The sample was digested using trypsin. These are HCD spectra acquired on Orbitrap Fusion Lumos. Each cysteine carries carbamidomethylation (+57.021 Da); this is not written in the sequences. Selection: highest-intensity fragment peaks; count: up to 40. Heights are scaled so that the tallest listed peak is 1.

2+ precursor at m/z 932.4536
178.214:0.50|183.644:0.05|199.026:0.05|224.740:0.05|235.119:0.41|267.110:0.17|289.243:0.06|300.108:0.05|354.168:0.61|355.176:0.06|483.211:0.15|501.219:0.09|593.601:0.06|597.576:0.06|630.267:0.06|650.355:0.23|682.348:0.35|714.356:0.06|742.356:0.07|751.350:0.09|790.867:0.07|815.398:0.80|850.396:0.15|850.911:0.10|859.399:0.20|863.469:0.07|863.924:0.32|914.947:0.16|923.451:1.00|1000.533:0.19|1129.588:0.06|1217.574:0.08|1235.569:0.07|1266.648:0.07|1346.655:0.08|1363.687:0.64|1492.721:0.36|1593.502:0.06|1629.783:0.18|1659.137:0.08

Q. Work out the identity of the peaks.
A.
- 650.36: y6
- 863.47: y8
- 1000.53: y9
- 1129.59: y10
- 1266.65: y11
- 1363.69: y12
- 682.35: y12^2
- 1492.72: y13
- 1629.78: y14
- 815.40: y14^2
- 863.92: y15^2
- 235.12: b2
- 501.22: b4
- 859.40: b15^2
- 1346.66: y12-NH3
- 354.17: b3-H2O
- 483.21: b4-H2O
- 850.40: b15-H2O^2
- 923.45: precursor-H2O^2
- 267.11: int HE

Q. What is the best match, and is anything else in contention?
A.
  HPHEPHEHGRPPPPDK (99%)